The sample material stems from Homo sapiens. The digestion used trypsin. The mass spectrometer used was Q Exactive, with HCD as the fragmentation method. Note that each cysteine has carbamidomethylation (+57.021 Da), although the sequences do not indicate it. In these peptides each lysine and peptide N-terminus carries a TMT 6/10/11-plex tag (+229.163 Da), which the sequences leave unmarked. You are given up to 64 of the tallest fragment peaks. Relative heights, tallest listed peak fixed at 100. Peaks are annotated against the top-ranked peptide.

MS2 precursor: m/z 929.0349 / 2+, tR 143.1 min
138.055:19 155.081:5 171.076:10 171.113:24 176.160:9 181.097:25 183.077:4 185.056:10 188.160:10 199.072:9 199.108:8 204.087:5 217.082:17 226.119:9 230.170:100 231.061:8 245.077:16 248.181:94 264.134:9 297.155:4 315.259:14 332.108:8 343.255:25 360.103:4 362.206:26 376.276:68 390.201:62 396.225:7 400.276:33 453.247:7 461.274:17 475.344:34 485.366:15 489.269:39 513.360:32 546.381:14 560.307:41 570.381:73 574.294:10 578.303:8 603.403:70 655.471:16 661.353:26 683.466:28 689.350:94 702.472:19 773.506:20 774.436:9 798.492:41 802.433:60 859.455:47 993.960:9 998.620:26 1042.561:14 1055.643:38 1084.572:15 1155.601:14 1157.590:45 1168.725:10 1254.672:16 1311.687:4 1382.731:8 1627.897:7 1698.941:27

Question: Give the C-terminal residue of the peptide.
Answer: K, that is, lysine.

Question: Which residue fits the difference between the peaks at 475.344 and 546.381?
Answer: A gap of 71.037 fits alanine (A), residue mass 71.037.

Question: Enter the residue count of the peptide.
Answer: Residue count: 14.

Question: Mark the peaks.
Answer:
y1: 376.276
y2: 475.344
y3: 546.381
y4: 603.403
y5: 702.472
y6: 773.506
y8: 998.620
y9: 1055.643
y10: 1168.725
b1: 390.201
b2: 489.269
b3: 560.307
b4: 689.350
b5: 802.433
b6: 859.455
b8: 1084.572
b9: 1155.601
b10: 1254.672
b11: 1311.687
b12: 1382.731
a1: 362.206
a2: 461.274
a4: 661.353
a5: 774.436
GP internal: 155.081
VA internal: 171.113
PQ internal: 226.119
PQA internal: 297.155
LGPQ internal: 396.225
PQAVG internal: 453.247
tag ion: 230.170

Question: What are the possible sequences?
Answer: CVAELGPQAVGAVK (almost certain)

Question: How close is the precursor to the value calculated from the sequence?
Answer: Error in ppm: -2.3 (calculated m/z 929.0371).

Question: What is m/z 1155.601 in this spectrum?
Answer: The signal at m/z 1155.601 is annotated b9: the first 9 residues (CVAELGPQA), charge 1+.